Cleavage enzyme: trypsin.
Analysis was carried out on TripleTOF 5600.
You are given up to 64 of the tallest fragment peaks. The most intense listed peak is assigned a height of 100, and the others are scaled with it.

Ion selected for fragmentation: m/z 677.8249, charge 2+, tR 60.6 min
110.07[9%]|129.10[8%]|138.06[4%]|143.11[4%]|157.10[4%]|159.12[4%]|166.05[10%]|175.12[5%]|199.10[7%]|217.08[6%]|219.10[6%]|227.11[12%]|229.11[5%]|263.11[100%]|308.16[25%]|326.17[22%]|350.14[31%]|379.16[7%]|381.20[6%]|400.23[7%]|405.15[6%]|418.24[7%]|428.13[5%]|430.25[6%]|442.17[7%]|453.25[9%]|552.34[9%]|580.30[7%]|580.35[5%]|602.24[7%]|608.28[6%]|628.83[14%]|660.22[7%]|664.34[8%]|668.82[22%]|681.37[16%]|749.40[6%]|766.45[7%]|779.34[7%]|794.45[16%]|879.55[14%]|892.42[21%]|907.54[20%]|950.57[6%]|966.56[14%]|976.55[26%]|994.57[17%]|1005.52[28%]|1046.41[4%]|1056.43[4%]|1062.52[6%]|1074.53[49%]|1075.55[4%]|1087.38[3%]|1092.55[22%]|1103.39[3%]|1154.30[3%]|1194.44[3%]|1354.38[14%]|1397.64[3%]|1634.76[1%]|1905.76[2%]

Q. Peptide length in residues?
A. Residues: 11.

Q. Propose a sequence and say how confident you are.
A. RNLS[+79.9663]VELLSPM[+15.9949]
How sure: very high, 99%

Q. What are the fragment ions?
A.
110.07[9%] [?]|129.10[8%] [?]|138.06[4%] [?]|143.11[4%] [?]|157.10[4%] [?]|159.12[4%] [?]|166.05[10%] [y(1)]|175.12[5%] [?]|199.10[7%] [?]|217.08[6%] [?]|219.10[6%] [?]|227.11[12%] [?]|229.11[5%] [?]|263.11[100%] [y(2)]|308.16[25%] [?]|326.17[22%] [?]|350.14[31%] [y(3)]|379.16[7%] [?]|381.20[6%] [?]|400.23[7%] [?]|405.15[6%] [?]|418.24[7%] [?]|428.13[5%] [?]|430.25[6%] [?]|442.17[7%] [?]|453.25[9%] [b(4)-H3PO4]|552.34[9%] [b(5)-H3PO4]|580.30[7%] [?]|580.35[5%] [?]|602.24[7%] [?]|608.28[6%] [?]|628.83[14%] [precursor-H3PO4^2]|660.22[7%] [?]|664.34[8%] [?]|668.82[22%] [precursor-H2O^2]|681.37[16%] [b(6)-H3PO4]|749.40[6%] [?]|766.45[7%] [?]|779.34[7%] [b(6)]|794.45[16%] [b(7)-H3PO4]|879.55[14%] [?]|892.42[21%] [b(7)]|907.54[20%] [b(8)-H3PO4]|950.57[6%] [?]|966.56[14%] [?]|976.55[26%] [?]|994.57[17%] [b(9)-H3PO4]|1005.52[28%] [b(8)]|1046.41[4%] [?]|1056.43[4%] [?]|1062.52[6%] [?]|1074.53[49%] [b(9)-H2O]|1075.55[4%] [?]|1087.38[3%] [?]|1092.55[22%] [b(9)]|1103.39[3%] [?]|1154.30[3%] [?]|1194.44[3%] [?]|1354.38[14%] [?]|1397.64[3%] [?]|1634.76[1%] [?]|1905.76[2%] [?]